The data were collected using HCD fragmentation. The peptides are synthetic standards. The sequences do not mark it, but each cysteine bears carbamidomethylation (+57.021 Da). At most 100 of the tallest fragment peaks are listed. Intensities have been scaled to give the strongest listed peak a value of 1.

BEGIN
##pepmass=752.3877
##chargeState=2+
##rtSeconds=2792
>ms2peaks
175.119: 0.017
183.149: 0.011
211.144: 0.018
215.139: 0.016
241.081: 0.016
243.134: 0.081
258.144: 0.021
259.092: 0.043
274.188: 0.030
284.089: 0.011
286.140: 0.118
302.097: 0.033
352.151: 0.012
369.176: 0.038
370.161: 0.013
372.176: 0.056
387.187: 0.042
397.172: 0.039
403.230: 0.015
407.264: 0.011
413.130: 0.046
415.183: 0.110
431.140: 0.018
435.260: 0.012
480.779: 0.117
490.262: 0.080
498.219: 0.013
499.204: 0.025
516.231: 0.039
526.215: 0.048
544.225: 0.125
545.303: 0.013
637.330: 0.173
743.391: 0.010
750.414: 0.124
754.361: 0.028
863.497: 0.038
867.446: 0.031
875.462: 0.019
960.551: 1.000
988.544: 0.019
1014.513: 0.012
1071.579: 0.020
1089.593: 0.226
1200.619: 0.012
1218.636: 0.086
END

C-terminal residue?
Residue: arginine (R).

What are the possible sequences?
{"GDLEEPIIFSEVR": "99%"}

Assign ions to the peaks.
- y1, 175.119
- int. PI-CO, 183.149
- int. PI, 211.144
- int. LE-CO, 215.139
- int. EE-H2O, 241.081
- int. LE, 243.134
- a3, 258.144
- int. EE, 259.092
- y2, 274.188
- b3, 286.140
- int. LEE, 372.176
- a4, 387.187
- b4-H2O, 397.172
- y3, 403.230
- b4, 415.183
- y8++, 480.779
- y4, 490.262
- a5, 516.231
- b5-H2O, 526.215
- b5, 544.225
- y9++, 545.303
- y5, 637.330
- y6, 750.414
- b7, 754.361
- y7, 863.497
- b8, 867.446
- y8, 960.551
- b9, 1014.513
- y9-H2O, 1071.579
- y9, 1089.593
- y10-H2O, 1200.619
- y10, 1218.636

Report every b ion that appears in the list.
b3, b4, b5, b7, b8 and b9.